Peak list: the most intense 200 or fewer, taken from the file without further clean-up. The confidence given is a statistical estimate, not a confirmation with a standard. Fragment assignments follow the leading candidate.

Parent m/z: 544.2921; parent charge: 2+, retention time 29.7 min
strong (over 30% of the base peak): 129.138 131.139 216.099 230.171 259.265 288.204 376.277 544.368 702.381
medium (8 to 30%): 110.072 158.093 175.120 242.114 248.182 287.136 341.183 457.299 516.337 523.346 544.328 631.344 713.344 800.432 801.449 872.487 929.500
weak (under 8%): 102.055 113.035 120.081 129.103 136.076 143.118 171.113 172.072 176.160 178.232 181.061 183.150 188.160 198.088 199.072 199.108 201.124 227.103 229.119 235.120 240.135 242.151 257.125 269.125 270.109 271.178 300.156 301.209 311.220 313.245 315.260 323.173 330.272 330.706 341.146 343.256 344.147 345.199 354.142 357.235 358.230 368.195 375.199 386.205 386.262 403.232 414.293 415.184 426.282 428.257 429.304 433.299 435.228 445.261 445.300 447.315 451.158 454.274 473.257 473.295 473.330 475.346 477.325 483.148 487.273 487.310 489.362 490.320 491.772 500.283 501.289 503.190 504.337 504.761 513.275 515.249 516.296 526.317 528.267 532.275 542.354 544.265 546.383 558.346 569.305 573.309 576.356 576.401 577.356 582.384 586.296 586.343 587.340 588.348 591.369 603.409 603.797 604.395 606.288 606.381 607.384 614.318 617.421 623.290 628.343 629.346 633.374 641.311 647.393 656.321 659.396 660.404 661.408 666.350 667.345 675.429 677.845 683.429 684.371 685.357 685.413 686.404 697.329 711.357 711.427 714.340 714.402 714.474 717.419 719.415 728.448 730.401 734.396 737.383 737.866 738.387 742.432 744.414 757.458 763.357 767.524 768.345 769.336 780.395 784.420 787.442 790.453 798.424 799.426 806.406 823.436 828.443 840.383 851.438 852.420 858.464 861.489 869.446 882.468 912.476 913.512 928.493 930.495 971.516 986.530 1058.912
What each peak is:
175.120: y1 +R
288.204: y2 +L
403.232: y3 +D
532.275: y4 +E
631.344: y5 +V
702.381: y6 +A
801.449: y7 +V
872.487: y8 +A
986.530: y9 +N
216.099: b2 +TN
287.136: b3 +A
386.205: b4 +V
685.357: b7 +AVE
158.093: y1-NH3
271.178: y2-NH3
515.249: y4-NH3
614.318: y5-NH3
684.371: y6-H2O
784.420: y7-NH3
198.088: b2-H2O
199.072: b2-NH3
269.125: b3-H2O
270.109: b3-NH3
368.195: b4-H2O
667.345: b7-H2O
242.151: AVA internal
300.156: AVE internal
344.147: VED internal
415.184: AVED internal
102.055: imm E
129.138: reporter ion
131.139: reporter ion
Assignment: TNAVAVEDLR, 0.99
Precursor error: +2.5 ppm
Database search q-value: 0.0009
Precursor neutral mass: 1086.570 Da
Order not shown by the fragments: none

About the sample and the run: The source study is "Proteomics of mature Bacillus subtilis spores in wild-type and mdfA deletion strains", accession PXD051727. Source species: Bacillus subtilis PY79. Digestion: trypsin. Spectra were acquired on Orbitrap Fusion.